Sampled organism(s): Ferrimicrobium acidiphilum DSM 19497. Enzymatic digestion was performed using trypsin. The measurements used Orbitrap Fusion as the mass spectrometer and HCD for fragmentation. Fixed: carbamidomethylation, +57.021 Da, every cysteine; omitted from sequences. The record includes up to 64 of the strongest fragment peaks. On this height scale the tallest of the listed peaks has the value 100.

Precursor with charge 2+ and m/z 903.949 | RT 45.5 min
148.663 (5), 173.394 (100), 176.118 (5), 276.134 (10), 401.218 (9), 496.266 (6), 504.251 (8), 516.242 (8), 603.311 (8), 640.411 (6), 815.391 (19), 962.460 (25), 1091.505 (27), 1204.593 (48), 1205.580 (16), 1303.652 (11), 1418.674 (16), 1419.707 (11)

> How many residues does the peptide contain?
Peptide length = 16 residues.

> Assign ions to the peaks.
401.218  y3
516.242  y4
815.391  y7
962.460  y8
1091.505  y9
1204.593  y10
1303.652  y11
1418.674  y12
276.134  b3
504.251  b5
603.311  b6

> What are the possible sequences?
* FGALDVLEFGELDRPE, 99%

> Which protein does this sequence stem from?
Zinc-type alcohol dehydrogenase-like protein (FEAC_15920, A0A0D8FTQ5), residues 9 to 24.

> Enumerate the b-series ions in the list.
b3, b5 and b6.